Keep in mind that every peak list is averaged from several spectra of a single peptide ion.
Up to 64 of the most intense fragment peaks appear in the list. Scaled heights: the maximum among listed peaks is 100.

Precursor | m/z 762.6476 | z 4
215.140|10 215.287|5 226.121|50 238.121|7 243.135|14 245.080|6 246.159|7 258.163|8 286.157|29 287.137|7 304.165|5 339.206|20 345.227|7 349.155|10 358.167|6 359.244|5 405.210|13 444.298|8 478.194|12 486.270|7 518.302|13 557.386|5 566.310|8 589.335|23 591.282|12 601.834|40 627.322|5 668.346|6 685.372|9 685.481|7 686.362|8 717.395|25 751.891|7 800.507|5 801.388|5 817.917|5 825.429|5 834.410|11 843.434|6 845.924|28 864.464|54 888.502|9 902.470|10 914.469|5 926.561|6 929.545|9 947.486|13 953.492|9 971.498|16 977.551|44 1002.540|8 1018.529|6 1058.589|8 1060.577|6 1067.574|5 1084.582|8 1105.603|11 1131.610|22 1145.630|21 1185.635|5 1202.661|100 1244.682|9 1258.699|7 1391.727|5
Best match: ELAEFAASLVQPGETIFIENGSSNALLAR
Probability: 0.90
Close rivals: none
Modified residues: none; Matched intensity: 14%; Bond coverage: 9 of 28; Protein match: Uncharacterized HTH-type transcriptional regulator YciT (yciT, P76034); Organism: Escherichia coli
Peak annotations:
* 215.14 = a2
* 243.14 = b2
* 246.16 = y2
* 359.24 = y3
* 566.31 = y11(2+)
* 801.39 = b8-H2O
* 888.50 = y9
* 914.47 = b9-H2O
* 1002.54 = y10
* 1058.59 = y20(2+)
* 1131.61 = y11
* 1185.64 = y23-NH3(2+)
* 1244.68 = y12
* 1391.73 = y13

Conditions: The analysed material came from Escherichia coli. Fragmentation mode: HCD.